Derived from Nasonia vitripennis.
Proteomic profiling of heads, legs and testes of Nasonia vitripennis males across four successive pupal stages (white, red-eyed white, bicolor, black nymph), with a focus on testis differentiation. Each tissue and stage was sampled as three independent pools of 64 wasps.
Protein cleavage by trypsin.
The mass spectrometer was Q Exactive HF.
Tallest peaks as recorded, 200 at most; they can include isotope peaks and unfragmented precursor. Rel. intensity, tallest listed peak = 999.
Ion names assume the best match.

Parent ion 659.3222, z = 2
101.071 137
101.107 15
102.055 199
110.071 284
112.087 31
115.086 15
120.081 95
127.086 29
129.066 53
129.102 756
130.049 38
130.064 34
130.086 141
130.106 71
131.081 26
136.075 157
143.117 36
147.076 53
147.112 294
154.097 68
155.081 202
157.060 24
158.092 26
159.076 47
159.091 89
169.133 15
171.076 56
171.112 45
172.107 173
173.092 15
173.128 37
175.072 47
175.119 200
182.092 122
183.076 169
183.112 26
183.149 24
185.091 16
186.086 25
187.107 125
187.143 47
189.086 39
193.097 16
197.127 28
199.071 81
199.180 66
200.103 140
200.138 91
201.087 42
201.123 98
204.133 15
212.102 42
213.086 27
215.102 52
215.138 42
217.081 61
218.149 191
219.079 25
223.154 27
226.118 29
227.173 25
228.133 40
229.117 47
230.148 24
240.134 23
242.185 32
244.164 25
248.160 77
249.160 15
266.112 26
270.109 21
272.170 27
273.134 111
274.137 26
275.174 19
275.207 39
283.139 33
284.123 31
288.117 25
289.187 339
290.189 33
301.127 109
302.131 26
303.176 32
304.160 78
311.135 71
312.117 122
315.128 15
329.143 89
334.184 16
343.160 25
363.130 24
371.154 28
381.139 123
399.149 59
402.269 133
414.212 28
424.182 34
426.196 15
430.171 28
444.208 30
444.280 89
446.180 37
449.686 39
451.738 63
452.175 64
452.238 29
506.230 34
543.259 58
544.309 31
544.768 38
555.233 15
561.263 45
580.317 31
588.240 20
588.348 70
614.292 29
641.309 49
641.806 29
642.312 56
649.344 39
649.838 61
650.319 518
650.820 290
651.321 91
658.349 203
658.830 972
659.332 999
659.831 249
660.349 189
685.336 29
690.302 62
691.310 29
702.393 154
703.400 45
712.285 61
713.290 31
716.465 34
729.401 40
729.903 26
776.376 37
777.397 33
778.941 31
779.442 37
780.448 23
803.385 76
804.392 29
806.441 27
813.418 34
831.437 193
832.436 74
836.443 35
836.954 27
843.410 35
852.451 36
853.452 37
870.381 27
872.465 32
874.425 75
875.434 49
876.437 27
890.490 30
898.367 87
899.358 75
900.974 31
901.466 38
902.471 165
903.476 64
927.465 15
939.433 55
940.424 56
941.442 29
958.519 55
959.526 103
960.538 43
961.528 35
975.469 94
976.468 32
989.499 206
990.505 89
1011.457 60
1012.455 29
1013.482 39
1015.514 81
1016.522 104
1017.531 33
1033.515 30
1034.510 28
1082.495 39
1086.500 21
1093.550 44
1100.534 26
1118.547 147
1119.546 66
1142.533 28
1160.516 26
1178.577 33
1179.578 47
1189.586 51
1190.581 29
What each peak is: 129.10 y1-H2O, 650.32 precursor-H2O^2, 289.19 y3, 147.11 y1, 650.82 precursor-H2O^2 iso1, 989.50 y9, 102.06 Imm-E, 831.44 y7, 218.15 y2, 172.11 a2, 183.08 b2-NH3, 902.47 y8, 702.39 y6, 1118.55 y10, 130.09 y1-NH3, 200.10 b2, 101.07 a1, 402.27 y4, 312.12 b3-NH3, 182.09 b2-H2O, 273.13 NW-CO internal, 301.13 NW internal, 201.12 y2-NH3, 651.32 precursor-H2O^2 iso2, 200.14 y2-H2O, 990.51 y9 iso1, 329.14 b3, 159.09 Imm-W, 898.37 b8-H2O, 199.07 ES-H2O internal, 899.36 b8-NH3, 832.44 y7 iso1, 311.14 b3-H2O, 588.35 y5, 1119.55 y10 iso1, 903.48 y8 iso1, 451.74 y8^2, 712.29 b7-H2O, 217.08 ES internal, 1011.46 b9-H2O, 399.15 b4-NH3, 543.26 ENWI internal, 1189.59 y11, 159.08 SA internal, 703.40 y6 iso1, 201.09 AE internal, 1082.50 b10-H2O, 189.09 ES-CO internal, 813.42 y7-H2O, 290.19 y3 iso1, 713.29 b7-H2O iso1, 1190.58 y11 iso1, 1012.46 b9-H2O iso1, 452.24 y8^2 iso1, 430.17 ENW internal, 414.21 NWI internal, 302.13 NW internal iso1, 274.14 NW-CO internal iso1, 131.08 SA-CO internal, 1100.53 y10-H2O, 288.12 AES internal, 270.11 AES-H2O internal, 101.11 Imm-K, 315.13 AEN internal, 173.09 AE-CO internal
ID: QAESAENWIAAK
Certainty: almost certain, 99%
Runners-up: none
Mods: none; Mass error: -4.7 ppm; Explained intensity: 45%; From protein: Ig-like domain-containing protein (A0A7M7GIZ4); Organism: Nasonia vitripennis; Measured neutral mass: 1316.630 Da; Residues whose order the peaks leave open: none